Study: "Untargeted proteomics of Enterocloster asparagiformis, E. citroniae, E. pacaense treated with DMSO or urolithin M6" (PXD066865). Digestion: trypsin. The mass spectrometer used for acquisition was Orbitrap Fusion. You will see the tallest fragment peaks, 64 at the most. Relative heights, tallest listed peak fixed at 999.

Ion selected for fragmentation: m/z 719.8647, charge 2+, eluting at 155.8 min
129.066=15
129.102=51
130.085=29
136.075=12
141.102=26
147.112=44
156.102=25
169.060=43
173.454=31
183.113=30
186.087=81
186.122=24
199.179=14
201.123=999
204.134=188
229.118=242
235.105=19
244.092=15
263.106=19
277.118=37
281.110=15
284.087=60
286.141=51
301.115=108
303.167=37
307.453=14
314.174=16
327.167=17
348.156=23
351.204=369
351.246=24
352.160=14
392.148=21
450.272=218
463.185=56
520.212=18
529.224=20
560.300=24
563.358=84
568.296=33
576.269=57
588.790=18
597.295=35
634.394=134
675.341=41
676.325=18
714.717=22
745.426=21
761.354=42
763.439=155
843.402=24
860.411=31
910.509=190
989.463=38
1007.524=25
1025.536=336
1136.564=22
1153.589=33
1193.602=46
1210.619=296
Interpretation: DIGQDFEALVFGK
Conf.: 0.99
Modified residues: none | Monoisotopic mass: 1437.7140 Da | Mass error: +0.6 ppm | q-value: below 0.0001 | Protein: Aldose 1-epimerase (WMQ36_16215, A0ABV1D7Y7) | Observed mass: 1437.715 Da | Residues the ladder does not order: D1-I2
Fragment annotation:
129.102  y(1)-H2O
130.085  y(1)-NH3
147.112  y(1)
186.087  internal GQ
186.122  y(2)-H2O
201.123  a(2)
204.134  y(2)
229.118  b(2)
244.092  internal QD
263.106  internal DF
277.118  internal FE
286.141  b(3)
301.115  internal GQD
314.174  internal EAL
348.156  internal FEA
351.204  y(3)
392.148  internal DFE
450.272  y(4)
463.185  internal DFEA
529.224  b(5)
563.358  y(5)
568.296  y(10)-H2O²⁺
597.295  y(11)-NH3²⁺
634.394  y(6)
745.426  y(7)-H2O
763.439  y(7)
910.509  y(8)
989.463  b(9)
1007.524  y(9)-H2O
1025.536  y(9)
1136.564  y(10)-NH3
1153.589  y(10)
1193.602  y(11)-NH3
1210.619  y(11)